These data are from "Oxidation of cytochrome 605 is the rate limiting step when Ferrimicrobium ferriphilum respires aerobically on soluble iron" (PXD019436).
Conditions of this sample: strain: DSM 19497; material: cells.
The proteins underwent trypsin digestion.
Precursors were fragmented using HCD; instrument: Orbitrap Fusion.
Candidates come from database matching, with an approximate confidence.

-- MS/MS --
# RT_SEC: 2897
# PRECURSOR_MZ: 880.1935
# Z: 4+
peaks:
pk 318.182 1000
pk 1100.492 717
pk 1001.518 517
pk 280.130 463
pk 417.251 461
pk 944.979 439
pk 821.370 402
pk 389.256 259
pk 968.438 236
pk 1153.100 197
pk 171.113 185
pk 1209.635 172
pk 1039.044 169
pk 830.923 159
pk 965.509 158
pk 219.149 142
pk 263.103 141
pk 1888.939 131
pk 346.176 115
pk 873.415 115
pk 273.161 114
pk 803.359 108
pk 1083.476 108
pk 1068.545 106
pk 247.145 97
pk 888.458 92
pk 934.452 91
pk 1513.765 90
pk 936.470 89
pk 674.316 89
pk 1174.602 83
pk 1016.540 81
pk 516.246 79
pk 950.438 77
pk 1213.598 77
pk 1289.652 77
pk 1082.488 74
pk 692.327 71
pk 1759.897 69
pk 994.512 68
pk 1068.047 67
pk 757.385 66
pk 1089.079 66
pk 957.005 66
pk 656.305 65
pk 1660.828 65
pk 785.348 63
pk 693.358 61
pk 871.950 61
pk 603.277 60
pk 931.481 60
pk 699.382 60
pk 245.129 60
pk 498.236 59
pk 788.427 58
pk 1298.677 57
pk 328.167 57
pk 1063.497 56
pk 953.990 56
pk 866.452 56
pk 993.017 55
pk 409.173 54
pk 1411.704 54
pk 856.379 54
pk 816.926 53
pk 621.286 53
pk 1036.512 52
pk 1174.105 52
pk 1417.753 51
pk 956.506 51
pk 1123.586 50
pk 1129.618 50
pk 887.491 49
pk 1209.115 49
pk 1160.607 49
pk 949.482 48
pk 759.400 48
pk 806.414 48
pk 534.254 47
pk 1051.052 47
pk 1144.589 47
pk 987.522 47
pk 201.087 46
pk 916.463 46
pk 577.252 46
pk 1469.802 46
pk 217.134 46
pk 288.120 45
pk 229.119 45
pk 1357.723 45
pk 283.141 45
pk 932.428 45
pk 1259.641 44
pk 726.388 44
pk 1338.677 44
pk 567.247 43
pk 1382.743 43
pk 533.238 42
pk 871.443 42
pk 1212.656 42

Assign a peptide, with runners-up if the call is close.
AVFVPNASYSGPVKPSLSQFVELPFTSTSAEFN (confidence 99%)

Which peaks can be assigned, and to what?
b2 (171.113), int. AE (201.087), int. PF-CO (217.134), int. VF-CO (219.149), int. VE (229.119), int. PF (245.129), int. VF (247.145), y2-NH3 (263.103), y2 (280.130), int. PNA (283.141), int. SAE (288.120), b3 (318.182), int. PFT-H2O (328.167), int. PFT (346.176), a4 (389.256), y3 (409.173), b4 (417.251), int. PNASY (533.238), int. PFTST (534.254), y5 (567.247), int. PFTSTS (621.286), b7 (699.382), b9 (949.482), b19-H2O++ (956.506), b19-NH3++ (957.005), b19++ (965.509), b10 (1036.512), b20++ (1039.044), y10-H2O (1082.488), y10 (1100.492), b22-NH3++ (1144.589), b22++ (1153.100), b23++ (1209.635), b13 (1289.652), b14 (1417.753)